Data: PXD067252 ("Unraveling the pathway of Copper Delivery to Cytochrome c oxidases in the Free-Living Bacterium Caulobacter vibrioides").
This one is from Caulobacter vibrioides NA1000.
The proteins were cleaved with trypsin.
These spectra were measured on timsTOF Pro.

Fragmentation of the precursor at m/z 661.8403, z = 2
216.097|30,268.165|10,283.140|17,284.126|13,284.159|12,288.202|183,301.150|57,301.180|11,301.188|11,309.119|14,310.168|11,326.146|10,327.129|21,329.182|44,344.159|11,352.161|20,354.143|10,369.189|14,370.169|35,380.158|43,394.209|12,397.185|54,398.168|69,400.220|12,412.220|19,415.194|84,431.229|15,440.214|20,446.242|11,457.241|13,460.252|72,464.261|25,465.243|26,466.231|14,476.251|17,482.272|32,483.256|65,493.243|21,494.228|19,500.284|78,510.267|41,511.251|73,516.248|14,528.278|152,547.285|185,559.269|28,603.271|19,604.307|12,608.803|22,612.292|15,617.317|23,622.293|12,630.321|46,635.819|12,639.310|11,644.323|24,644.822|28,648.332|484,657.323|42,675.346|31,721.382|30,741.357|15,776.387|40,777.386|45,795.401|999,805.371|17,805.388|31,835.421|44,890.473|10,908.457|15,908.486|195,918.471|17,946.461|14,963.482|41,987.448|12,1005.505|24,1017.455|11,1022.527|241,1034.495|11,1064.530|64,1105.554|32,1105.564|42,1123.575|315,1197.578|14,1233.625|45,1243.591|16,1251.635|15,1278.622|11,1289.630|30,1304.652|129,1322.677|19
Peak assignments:
mz,ion
795.401,y7
648.332,y6
1123.575,y10
1022.527,y9
908.486,y8
547.285,y5
288.202,y2
528.278,b5
415.194,b4
500.284,a5
511.251,b5-NH3
460.252,y4
398.168,b4-NH3
301.150,b3
397.185,b4-H2O
630.321,y6-H2O
777.386,y7-H2O
1233.625,y11-H2O
329.182,internal-TNI
1105.564,y10-H2O
510.267,b5-H2O
776.387,b7
675.346,b6
216.097,internal-TN
1005.505,y9-NH3
617.317,y11-H2O++
1322.677,precursor
283.140,b3-H2O
476.251,internal-TNIF
1251.635,y11
457.241,internal-QTNI
284.126,b3-NH3
344.159,internal-QTN
1017.455,b10-H2O
326.146,internal-QTN-H2O
890.473,y8-H2O
Peptide: AQTNIFTSGDIR
Reliability: 99%
Runners-up: none
PTMs: none; Theoretical neutral mass: 1321.6626 Da; Precursor error: +2.6 ppm; From protein: Thiol:disulfide interchange protein dsbA (CCNA_00379, A0A0H3C562); Location: 116-127